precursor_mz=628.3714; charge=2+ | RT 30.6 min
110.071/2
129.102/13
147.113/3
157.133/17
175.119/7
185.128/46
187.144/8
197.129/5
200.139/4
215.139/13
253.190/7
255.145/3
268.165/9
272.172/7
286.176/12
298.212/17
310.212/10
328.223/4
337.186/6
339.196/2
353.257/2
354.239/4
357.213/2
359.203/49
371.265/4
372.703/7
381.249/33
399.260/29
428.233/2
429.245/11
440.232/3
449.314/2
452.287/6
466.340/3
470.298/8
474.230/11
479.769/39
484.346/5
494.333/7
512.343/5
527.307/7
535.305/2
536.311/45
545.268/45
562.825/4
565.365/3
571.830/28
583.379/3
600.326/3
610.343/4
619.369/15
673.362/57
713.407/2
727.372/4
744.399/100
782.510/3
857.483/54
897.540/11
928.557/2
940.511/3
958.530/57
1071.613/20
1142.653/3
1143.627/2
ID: LALTLAKADSPR (secure)
PTMs: none
Chemical formula: C55H98N16O17
Mass error: -1.1 ppm
Stretches of unproven order: none
Annotated peaks: 157.133 = a2+; 175.119 = y1+; 185.128 = b2+; 187.144 = internal-LT-CO; 197.129 = internal-LT-H2O; 200.139 = internal-AK; 215.139 = internal-LT; 255.145 = y2-NH3+; 268.165 = internal-ALT-H2O; 272.172 = y2+; 286.176 = internal-ALT; 298.212 = b3+; 310.212 = internal-LTL-H2O; 328.223 = internal-LTL; 337.186 = y6++; 359.203 = y3+; 371.265 = a4+; 372.703 = y7++; 381.249 = b4-H2O+; 399.260 = b4+; 429.245 = y8++; 474.230 = y4+; 479.769 = y9++; 484.346 = a5+; 494.333 = b5-H2O+; 512.343 = b5+; 527.307 = y10-H2O++; 536.311 = y10++; 545.268 = y5+; 562.825 = y11-H2O++; 565.365 = b6-H2O+; 571.830 = y11++; 583.379 = b6+; 619.369 = p-H2O++; 673.362 = y6+; 727.372 = y7-NH3+; 744.399 = y7+; 782.510 = b8+; 857.483 = y8+; 897.540 = b9+; 958.530 = y9+; 1071.613 = y10+; 1142.653 = y11+

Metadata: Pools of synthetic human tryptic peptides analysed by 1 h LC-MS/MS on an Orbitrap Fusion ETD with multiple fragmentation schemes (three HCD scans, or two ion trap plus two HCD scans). Sample details: run type: standard. Fragmentation type: HCD. No biological sample was used; the peptides were synthesised.